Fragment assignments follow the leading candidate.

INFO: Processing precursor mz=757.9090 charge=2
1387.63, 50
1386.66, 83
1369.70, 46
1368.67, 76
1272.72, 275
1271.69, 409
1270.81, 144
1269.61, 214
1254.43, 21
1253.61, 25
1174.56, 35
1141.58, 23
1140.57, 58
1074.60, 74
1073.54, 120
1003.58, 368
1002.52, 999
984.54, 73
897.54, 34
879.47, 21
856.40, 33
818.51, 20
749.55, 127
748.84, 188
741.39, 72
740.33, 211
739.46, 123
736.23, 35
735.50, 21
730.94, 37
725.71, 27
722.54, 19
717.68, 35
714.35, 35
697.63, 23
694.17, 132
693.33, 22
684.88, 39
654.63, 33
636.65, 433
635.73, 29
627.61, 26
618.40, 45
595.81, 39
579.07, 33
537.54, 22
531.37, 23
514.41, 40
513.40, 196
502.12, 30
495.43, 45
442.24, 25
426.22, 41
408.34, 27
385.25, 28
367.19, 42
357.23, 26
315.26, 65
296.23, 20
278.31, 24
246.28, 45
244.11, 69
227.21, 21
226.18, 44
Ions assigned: 246.28 y(2), 531.37 y(5), 618.40 y(6), 818.51 y(8), 1002.52 y(10), 1073.54 y(11), 1174.56 y(12), 1271.69 y(13), 636.65 y(13)++, 1386.66 y(14), 694.17 y(14)++, 244.11 b(2), 442.24 b(4), 897.54 b(9), 1140.57 b(12), 1269.61 b(13), 357.23 y(3)-H2O, 1253.61 y(13)-H2O, 226.18 b(2)-H2O, 879.47 b(9)-H2O, 513.40 b(5) or y(5)-H2O, 748.84 parent-H2O++, 1003.58 y(10) 13C, 1074.60 y(11) 13C, 1141.58 b(12) 13C, 1254.43 y(13)-H2O 13C, 1270.81 b(13) 13C, 1272.72 y(13) 13C, 1387.63 y(14) 13C
Best candidate: KDPTAPSTVSGVEVK
Match probability: 99%
PTMs: none | Formula: C65H111N17O24 | Theoretical neutral mass: 1513.7988 Da | Precursor mass error: +3.1 ppm | Bonds covered: 10 of 14 | Species: Magallana gigas

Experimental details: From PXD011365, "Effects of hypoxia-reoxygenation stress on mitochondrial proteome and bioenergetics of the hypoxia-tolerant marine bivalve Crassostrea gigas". Derived from Magallana gigas. The study asks how hypoxia-reoxygenation stress changes mitochondrial function and the mitochondrial proteome and phosphoproteome of the hypoxia-tolerant Pacific oyster. Gill mitochondria from oysters exposed to normoxia (control), 24 h hypoxia, or hypoxia followed by 1 h reoxygenation were analysed. Total mitochondrial proteome (n=3 per condition) and phosphoprotein-enriched fractions (n=5 per condition) were measured. Sample details: material: gill mitochondria. Enzyme used for proteolysis: trypsin. Fragmentation was carried out by CID. The fragment scans are low resolution (about ±0.5 m/z).